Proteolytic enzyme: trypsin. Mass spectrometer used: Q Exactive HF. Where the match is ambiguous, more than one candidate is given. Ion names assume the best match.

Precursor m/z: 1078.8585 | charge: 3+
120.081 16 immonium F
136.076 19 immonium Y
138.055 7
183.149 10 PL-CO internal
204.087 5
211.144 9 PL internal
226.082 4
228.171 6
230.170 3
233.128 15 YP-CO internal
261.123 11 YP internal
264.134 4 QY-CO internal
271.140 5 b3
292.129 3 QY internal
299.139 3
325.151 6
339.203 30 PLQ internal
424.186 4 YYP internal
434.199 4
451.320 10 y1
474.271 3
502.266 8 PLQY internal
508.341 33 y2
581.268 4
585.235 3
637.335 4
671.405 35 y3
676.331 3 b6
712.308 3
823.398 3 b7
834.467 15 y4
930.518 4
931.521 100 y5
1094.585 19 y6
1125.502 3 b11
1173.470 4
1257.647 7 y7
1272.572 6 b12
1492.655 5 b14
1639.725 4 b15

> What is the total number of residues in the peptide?
A total of 25 residues.

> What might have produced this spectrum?
VGNIEYFGMGGFYGFPLQYYPYYGK[TMTpro]
Confidence in the match: very strong, 99%
Runners-up: none close